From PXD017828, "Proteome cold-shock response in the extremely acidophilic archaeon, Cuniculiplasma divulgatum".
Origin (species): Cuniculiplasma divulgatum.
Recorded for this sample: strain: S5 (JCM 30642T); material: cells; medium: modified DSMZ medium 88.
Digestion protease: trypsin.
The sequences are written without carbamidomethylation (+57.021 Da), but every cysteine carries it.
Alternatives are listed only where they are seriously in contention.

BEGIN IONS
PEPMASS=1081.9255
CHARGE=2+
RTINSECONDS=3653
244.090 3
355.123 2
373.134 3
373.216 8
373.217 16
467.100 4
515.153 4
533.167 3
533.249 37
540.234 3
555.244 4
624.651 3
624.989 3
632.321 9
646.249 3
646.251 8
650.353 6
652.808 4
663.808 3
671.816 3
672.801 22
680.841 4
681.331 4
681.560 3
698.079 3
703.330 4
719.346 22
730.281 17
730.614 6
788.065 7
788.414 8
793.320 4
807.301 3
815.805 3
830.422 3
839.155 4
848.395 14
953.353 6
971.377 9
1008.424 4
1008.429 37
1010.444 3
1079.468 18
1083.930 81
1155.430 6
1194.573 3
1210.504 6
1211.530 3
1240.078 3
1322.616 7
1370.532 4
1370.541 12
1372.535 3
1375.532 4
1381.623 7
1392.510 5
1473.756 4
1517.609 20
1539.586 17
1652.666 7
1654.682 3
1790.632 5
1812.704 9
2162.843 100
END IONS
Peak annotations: 373.217 (y(3)), 533.249 (y(4)), 632.321 (y(5)), 719.346 (y(6)), 848.395 (y(7)), 1008.424 (y(8)), 1079.468 (y(9)), 540.234 (y(9)^2+), 1210.504 (y(10)), 1370.532 (y(11)), 1517.609 (y(12)), 244.090 (b(2)), 373.134 (b(3)), 533.167 (b(4)), 646.251 (b(5)), 793.320 (b(6)), 953.353 (b(7)), 1155.430 (b(9)), 1790.632 (b(14)), 355.123 (b(3)-H2O), 515.153 (b(4)-H2O), 2162.843 (precursor)
Possible identities:
1. ENECIFCMACESVCPTR (confidence 99%)
Calculated mass: 2161.8359 Da
Precursor error: +0.2 ppm
Intensity explained: 46%
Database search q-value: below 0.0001
Protein: Zinc-containing ferredoxin (CPM_0273, A0A1N5SNY9)
Protein positions: 121-137
Organism: Cuniculiplasma divulgatum
Residues whose order the peaks leave open: E1-N2, P15-R17